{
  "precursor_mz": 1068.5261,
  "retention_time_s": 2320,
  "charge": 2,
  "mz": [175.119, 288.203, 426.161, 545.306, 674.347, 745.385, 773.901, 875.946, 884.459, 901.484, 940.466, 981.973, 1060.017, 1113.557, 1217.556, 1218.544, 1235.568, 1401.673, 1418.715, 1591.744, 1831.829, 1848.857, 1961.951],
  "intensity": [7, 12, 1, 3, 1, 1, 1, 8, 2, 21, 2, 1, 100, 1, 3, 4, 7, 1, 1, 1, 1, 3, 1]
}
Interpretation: QQEGFKGTFPDAREQEIR (99%)
Modifications: none | Formula: C92H142N28O31 | Explained intensity: 97% | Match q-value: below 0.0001 | Protein match: Non-POU domain-containing octamer-binding protein (Nono, Q99K48) | Species: Mus musculus | Order taken from the database: G4-F5, K6-F9, P10-D11, A12-R13, Q15-E16
Explained peaks:
y1+	175.119
y2+	288.203
b4-NH3+	426.161
y4+	545.306
y5+	674.347
y13++	773.901
y15++	875.946
y7-NH3+	884.459
y7+	901.484
y16++	940.466
precursor-NH3++	1060.017
y9+	1113.557
b11-H2O+	1217.556
b11-NH3+	1218.544
b11+	1235.568
y12-NH3+	1401.673
b14+	1591.744
b16-NH3+	1831.829
b16+	1848.857

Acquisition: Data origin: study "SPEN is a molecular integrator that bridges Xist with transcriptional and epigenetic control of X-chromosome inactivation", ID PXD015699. Material from Mus musculus was analysed. Protease: trypsin. Instrument = Q Exactive HF-X; fragmentation = HCD.